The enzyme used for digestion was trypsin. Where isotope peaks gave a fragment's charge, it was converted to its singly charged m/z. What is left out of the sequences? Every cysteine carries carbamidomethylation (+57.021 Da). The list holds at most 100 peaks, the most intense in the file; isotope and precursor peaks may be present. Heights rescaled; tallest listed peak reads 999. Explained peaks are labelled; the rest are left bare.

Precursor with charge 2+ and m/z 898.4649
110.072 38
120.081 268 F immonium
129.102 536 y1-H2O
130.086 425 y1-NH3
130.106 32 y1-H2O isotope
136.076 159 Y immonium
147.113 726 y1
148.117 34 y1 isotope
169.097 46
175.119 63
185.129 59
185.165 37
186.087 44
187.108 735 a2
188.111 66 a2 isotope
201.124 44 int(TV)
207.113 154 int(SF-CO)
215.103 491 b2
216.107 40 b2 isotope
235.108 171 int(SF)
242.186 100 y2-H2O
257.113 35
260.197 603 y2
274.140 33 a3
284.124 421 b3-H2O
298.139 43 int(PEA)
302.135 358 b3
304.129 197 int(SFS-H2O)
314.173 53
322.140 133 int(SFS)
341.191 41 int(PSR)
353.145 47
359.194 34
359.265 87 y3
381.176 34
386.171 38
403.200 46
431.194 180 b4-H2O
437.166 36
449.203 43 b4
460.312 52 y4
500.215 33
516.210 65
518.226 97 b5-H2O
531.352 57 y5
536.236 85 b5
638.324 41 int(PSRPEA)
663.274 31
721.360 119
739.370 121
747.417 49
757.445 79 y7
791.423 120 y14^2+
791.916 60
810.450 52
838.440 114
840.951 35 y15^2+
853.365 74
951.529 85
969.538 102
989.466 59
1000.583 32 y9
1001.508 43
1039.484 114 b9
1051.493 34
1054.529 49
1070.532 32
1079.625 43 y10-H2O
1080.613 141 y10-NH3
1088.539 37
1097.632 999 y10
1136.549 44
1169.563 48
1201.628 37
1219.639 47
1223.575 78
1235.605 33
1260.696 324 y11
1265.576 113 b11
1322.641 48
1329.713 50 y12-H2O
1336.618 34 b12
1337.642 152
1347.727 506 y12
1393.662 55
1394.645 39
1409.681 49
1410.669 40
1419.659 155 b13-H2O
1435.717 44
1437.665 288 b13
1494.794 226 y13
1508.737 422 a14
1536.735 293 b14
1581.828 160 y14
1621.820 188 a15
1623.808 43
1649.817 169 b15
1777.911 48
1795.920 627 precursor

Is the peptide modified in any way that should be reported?
No.

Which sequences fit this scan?
DVSFSYPSRPEATVLK [99%]

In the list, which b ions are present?
b2, b3, b4, b5, b9, b11, b12, b13, b14 and b15.

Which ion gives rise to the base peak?
m/z 1097.632 is due to y10, that is, the last 10 residues (PSRPEATVLK), charge 1+.